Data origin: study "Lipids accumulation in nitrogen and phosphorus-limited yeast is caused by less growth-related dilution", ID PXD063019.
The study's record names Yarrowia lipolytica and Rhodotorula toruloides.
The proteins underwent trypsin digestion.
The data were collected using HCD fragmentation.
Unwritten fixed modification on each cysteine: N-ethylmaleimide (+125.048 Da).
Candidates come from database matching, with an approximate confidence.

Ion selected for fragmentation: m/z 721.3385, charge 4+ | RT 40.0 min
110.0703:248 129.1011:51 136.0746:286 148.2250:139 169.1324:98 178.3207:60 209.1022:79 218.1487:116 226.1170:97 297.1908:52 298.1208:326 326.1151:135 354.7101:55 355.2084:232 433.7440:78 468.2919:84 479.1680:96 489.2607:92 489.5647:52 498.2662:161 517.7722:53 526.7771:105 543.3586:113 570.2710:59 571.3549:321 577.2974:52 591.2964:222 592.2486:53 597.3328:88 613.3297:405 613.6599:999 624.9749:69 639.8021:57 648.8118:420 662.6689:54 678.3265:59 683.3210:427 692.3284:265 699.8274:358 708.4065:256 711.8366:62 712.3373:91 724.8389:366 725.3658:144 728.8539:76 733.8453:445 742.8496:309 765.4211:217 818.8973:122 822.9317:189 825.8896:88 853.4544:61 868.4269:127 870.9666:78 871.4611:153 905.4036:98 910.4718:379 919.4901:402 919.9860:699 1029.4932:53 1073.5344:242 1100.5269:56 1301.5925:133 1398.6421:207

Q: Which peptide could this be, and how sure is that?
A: RSTLIHGTEGEDSTPCYGQQEIHAK, 99%

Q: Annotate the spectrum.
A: 110.07 is imm H, 129.10 is y1-18, 136.07 is imm Y, 209.10 is int(HA), 218.15 is y2, 298.12 is int(PC-28), 326.12 is int(PC), 354.71 is b6^2, 355.21 is y3, 433.74 is b8^2, 468.29 is y4, 489.26 is b9-18^2, 498.27 is b9^2, 517.77 is b10-18^2, 526.78 is b10^2, 543.36 is a5, 571.35 is b5, 591.30 is b11^2, 597.33 is y5, 639.80 is b12-18^2, 648.81 is b12^2, 683.32 is b13-18^2, 692.33 is b13^2, 699.83 is y11^2, 708.41 is b6, 733.85 is b14-18^2, 742.85 is b14^2, 853.45 is y7, 905.40 is b16^2, 910.47 is y8, 1073.53 is y9, 1301.59 is y10, 1398.64 is y11

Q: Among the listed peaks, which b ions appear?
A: b5, b6, b8, b9, b10, b11, b12, b13, b14 and b16.

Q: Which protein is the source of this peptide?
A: RAN protein binding protein (AAT19DRAFT_16398, A0A2T0A378, Rhodotorula toruloides), residues 45 to 69; number of other genes with the same peptide: 2.

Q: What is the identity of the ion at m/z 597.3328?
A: The peak at m/z 597.3328 comes from y5, that is, the last 5 residues (EIHAK), charge 1+.

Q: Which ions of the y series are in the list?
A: y2, y3, y4, y5, y7, y8, y9, y10 and y11.